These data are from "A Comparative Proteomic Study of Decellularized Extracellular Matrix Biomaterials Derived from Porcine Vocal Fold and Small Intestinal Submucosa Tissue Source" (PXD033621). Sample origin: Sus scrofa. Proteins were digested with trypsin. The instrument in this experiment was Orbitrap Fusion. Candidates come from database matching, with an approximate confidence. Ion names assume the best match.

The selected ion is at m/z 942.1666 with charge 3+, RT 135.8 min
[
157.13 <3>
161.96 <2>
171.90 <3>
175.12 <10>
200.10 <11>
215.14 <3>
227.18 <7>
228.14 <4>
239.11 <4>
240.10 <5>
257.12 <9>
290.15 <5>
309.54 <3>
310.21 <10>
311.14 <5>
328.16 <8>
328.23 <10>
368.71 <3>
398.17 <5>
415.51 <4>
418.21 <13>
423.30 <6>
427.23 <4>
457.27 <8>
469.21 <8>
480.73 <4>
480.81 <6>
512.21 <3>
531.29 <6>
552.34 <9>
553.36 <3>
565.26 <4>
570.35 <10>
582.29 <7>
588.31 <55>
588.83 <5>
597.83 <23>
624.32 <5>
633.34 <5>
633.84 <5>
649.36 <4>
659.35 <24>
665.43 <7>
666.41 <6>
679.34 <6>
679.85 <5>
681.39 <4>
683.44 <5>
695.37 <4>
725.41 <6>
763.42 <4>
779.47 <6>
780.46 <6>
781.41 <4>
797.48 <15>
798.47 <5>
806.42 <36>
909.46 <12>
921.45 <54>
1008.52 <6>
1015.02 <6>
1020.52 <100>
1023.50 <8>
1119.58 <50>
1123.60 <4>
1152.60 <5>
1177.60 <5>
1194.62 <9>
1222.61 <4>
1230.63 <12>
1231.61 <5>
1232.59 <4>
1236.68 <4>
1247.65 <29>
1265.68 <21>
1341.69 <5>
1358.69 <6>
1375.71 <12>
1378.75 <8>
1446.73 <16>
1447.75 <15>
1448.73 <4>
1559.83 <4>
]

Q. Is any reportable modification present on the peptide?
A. No modification to report.

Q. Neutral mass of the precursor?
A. (m/z − 1.00728) × 3 = 2823.478 Da.

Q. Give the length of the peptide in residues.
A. 26 amino acid residues.

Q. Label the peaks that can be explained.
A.
mz,ion
175.12,y1
200.10,internal AQ
215.14,internal LT
227.18,b2
228.14,internal LN
257.12,internal QQ
290.15,y2
310.21,b3-H2O
328.16,internal AQQ
328.23,b3
398.17,internal PDNA
418.21,y3
423.30,b4-H2O
427.23,internal AQQV
457.27,internal LTIE
469.21,internal PDNAA
531.29,y4
552.34,b5-H2O
570.35,b5
582.29,internal PDNAAI
588.31,y5
624.32,y11++
659.35,y6
665.43,b6-H2O
683.44,b6
779.47,b7-H2O
780.46,b7-NH3
797.48,b7
806.42,y7
921.45,y8
1020.52,y9
1119.58,y10
1123.60,b10
1177.60,b11-NH3
1230.63,y11-NH3
1247.65,y11
1265.68,b12
1358.69,y12-NH3
1375.71,y12
1378.75,b13
1446.73,y13
1559.83,y14

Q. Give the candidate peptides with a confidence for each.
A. LLTIELNPDNAAIAQQVVDFAGLQDR (very strong, 99%)

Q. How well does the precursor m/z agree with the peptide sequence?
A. The mass error is +0.5 ppm, as the calculated m/z is 942.1662.

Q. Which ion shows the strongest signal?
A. m/z: 1020.52 | Ion: y9 | Description: the last 9 residues (VDFAGLQDR), charge 1+